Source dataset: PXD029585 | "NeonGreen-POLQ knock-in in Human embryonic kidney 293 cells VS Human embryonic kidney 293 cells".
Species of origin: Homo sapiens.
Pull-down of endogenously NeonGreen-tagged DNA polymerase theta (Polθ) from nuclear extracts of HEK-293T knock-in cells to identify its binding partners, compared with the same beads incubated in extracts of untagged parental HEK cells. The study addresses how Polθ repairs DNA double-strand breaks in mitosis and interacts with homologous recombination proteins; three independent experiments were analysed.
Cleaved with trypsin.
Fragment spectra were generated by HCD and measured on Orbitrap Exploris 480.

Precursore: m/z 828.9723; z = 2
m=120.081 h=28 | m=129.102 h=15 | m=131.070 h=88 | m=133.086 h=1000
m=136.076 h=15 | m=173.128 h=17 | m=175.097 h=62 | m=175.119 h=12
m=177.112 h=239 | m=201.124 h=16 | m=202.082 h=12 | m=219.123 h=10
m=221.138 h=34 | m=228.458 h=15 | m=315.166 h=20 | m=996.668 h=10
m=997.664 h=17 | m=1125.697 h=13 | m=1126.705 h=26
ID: NSLVNVELWTIIQK [60%]; or none of these [40%]
Precursor neutral mass: 1655.930 Da
Labelled peaks: y1-H2O 129.102, b2 202.082, b3 315.166